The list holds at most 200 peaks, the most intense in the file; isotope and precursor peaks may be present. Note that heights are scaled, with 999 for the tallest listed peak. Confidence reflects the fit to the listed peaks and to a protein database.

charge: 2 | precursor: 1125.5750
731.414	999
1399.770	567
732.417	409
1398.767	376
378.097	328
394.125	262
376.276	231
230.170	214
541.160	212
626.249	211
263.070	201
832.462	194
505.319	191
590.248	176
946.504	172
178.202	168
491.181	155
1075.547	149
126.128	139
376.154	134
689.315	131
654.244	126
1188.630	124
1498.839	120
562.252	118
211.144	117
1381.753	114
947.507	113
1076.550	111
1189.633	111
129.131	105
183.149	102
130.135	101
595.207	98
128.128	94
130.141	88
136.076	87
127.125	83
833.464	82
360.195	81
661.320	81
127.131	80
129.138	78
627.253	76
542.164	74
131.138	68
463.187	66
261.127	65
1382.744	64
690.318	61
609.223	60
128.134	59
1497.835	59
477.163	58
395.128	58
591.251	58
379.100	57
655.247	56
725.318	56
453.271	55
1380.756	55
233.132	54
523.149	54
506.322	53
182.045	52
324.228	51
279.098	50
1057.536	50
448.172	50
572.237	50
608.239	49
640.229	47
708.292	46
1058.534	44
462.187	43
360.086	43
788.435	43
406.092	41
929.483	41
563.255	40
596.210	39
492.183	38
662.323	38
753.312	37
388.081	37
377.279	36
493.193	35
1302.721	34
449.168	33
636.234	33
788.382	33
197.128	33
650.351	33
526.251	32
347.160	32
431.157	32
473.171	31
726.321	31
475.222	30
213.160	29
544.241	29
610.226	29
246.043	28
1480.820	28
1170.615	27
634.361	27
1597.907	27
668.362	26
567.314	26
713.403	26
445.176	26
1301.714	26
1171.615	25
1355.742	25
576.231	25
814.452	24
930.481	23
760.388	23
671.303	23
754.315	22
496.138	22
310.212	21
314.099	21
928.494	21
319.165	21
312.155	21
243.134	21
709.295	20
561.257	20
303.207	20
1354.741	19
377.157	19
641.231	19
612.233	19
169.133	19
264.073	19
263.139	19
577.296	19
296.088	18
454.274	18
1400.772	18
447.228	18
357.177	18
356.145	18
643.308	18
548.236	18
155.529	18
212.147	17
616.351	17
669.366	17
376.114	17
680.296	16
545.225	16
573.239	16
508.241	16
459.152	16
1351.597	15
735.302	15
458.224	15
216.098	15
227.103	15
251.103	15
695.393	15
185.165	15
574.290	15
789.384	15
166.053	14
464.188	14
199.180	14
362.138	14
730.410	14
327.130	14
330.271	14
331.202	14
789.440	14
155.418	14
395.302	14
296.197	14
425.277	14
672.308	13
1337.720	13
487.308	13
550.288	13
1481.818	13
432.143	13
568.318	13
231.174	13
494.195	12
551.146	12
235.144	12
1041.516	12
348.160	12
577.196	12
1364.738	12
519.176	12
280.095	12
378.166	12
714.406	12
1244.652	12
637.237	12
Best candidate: YDDM[+15.9949]LVVPIIENTPEEK[+229.1629] - 0.99
Modified residues: oxidation on M4 and a TMT 6/10/11-plex tag on K17 | Formula: C97[13C]4H161N20[15N]O34S | Calculated monoisotopic mass: 2249.1340 Da | Error: +0.6 ppm | Explained intensity: 78% | Cleavages seen: 15 of 16 | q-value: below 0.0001 | Protein: Methylthioribulose-1-phosphate dehydratase (Apip, Q9WVQ5) | Protein positions: 154-170 | Neutral mass: 2249.135 Da | Residues the ladder does not order: Y1-D2
Ion assignments:
- reporter, 126.13
- reporter, 127.13
- reporter, 127.13
- reporter, 128.13
- reporter, 128.13
- reporter, 129.13
- reporter, 129.14
- reporter, 130.14
- reporter, 130.14
- reporter, 131.14
- Y immonium, 136.08
- internal VP-28, 169.13
- internal PI-28, 183.15
- internal LV-28, 185.17
- internal VP, 197.13
- internal PI, 211.14
- internal PI iso1, 212.15
- internal LV, 213.16
- internal NT, 216.10
- internal PE, 227.10
- whole tag, 230.17
- whole tag iso1, 231.17
- internal M[+15.9949]L-28, 233.13
- internal IE, 243.13
- a2, 251.10
- internal M[+15.9949]L, 261.13
- internal DM[+15.9949], 263.07
- internal DM[+15.9949] iso1, 264.07
- b2, 279.10
- internal VVP, 296.20
- internal VPI, 310.21
- internal PII, 324.23
- internal PEE, 356.15
- internal IEN, 357.18
- internal M[+15.9949]LV, 360.20
- b3-18, 376.11
- internal DM[+15.9949]L, 376.15
- y1, 376.28
- internal DM[+15.9949]L iso1, 377.16
- y1 iso1, 377.28
- internal DDM[+15.9949], 378.10
- internal DDM[+15.9949] iso1, 379.10
- b3, 394.13
- b3 iso1, 395.13
- internal PIIE, 453.27
- internal PIIE iso1, 454.27
- internal IENT, 458.22
- internal DM[+15.9949]LV, 475.22
- b4-64, 477.16
- y2-18, 487.31
- internal DDM[+15.9949]L, 491.18
- internal DDM[+15.9949]L iso1, 492.18
- y2, 505.32
- y2 iso1, 506.32
- b4-18, 523.15
- b4, 541.16
- b4 iso1, 542.16
- internal PIIEN, 567.31
- internal PIIEN iso1, 568.32
- b5-64, 590.25
- b5-64 iso1, 591.25
- y3-18, 616.35
- a5, 626.25
- a5 iso1, 627.25
- y3, 634.36
- b5-18, 636.23
- b5-18 iso1, 637.24
- b5, 654.24
- b5 iso1, 655.25
- internal PIIENT, 668.36
- internal PIIENT iso1, 669.37
- b6-64, 689.32
- b6-64 iso1, 690.32
- y4-18, 713.40
- y4-18 iso1, 714.41
- a6, 725.32
- a6 iso1, 726.32
- y4, 731.41
- y4 iso1, 732.42
- b6-18, 735.30
- b6, 753.31
- b6 iso1, 754.32
- b7-64, 788.38
- b7-64 iso1, 789.38
- y5-18, 814.45
- y5, 832.46
- y5 iso1, 833.46
- y6-18, 928.49
- y6-17, 929.48
- y6-17 iso1, 930.48
- y6, 946.50
- y6 iso1, 947.51
- y7-18, 1057.54
- y7-18 iso1, 1058.53
- y7, 1075.55
- y7 iso1, 1076.55
- y8-18, 1170.62
- y8-18 iso1, 1171.62
- y8, 1188.63
- y8 iso1, 1189.63
- y9, 1301.71
- y9 iso1, 1302.72
- y10-18, 1380.76
- y10-17, 1381.75
- y10, 1398.77
- y10 iso1, 1399.77
- y10 iso2, 1400.77
- y11-17, 1480.82
- y11-17 iso1, 1481.82
- y11, 1497.84

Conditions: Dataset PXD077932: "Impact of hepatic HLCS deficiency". Material from Mus musculus was analysed. Sample conditions: run type: fraction series; material: liver; genotype: Hlcs floxed; time: 24 h fasted; tmt mix: eGFP-injected control and iCre-injected Hlcs liver knockout; fraction: 12. The peptides come from proteins digested with trypsin. Which instrument and fragmentation? Orbitrap Fusion Lumos and HCD.